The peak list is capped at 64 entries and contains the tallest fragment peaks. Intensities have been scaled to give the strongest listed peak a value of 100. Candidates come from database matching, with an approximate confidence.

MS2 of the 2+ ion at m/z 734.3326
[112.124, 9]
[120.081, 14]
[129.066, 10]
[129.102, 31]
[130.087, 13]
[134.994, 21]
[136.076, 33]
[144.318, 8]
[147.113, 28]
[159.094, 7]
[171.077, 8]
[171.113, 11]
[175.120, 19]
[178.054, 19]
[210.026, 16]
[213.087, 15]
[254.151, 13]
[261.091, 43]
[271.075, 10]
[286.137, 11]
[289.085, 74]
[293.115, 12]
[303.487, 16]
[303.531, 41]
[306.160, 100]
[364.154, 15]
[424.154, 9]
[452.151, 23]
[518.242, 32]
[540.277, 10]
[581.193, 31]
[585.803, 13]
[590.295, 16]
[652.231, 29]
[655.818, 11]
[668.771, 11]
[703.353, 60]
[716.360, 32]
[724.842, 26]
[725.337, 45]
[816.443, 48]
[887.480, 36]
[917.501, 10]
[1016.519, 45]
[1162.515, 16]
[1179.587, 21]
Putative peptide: [Delta:H(2)C(2)]-DM[Oxidation]YEALGKPDMR 80%; alternatively none of these 20%
Peaks accounted for:
| m/z | ion |
|---|---|
| 136.076 | imm Y |
| 171.113 | int LG |
| 175.120 | y1 |
| 213.087 | int PD |
| 261.091 | a2 |
| 271.075 | b2-18 |
| 289.085 | b2 |
| 293.115 | int YE |
| 306.160 | y2 |
| 364.154 | int YEA |
| 424.154 | a3 |
| 452.151 | b3 |
| 518.242 | y4 |
| 581.193 | b4 |
| 590.295 | y10^2+ |
| 652.231 | b5 |
| 703.353 | y6 |
| 725.337 | p-18^2+ |
| 816.443 | y7 |
| 887.480 | y8 |
| 1016.519 | y9 |
| 1162.515 | b10 |
| 1179.587 | y10 |

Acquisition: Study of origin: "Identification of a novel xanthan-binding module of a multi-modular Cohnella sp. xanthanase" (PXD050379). Taxon: Cohnella sp. Sample conditions: strain: 56 VKM B-36720; genome: JAZDQE000000000; material: culture supernatant (secretome); extract: in-gel tryptic digest. Cleavage enzyme: trypsin. These are HCD spectra acquired on Q Exactive HF.